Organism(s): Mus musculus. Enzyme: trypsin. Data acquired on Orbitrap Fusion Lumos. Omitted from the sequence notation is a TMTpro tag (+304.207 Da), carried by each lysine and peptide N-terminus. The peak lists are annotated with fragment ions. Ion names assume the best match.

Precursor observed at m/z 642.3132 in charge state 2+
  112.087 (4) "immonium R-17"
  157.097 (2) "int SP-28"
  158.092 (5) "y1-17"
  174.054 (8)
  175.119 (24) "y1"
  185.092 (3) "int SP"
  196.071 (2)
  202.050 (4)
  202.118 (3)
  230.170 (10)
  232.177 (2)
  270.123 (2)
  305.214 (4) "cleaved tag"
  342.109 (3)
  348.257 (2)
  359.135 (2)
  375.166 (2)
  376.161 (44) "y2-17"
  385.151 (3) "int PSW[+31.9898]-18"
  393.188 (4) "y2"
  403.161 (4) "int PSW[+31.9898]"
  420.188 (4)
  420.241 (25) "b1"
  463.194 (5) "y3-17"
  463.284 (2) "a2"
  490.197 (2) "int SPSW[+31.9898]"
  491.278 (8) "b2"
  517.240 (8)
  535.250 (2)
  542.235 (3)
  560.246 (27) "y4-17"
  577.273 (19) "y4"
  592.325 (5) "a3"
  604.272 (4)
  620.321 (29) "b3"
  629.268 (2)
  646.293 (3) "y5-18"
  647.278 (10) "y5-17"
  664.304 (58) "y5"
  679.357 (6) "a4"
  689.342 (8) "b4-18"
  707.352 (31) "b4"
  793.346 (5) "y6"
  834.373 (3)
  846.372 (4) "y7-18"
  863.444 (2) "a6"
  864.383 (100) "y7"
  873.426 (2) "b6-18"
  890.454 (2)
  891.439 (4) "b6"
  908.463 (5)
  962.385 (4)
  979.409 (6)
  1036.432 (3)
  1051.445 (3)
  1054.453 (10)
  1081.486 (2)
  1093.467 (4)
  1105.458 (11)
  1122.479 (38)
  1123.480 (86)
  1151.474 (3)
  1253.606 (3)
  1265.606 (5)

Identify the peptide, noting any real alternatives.
DAESPSW[+31.9898]R - 90%

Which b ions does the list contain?
b1, b2, b3, b4 and b6.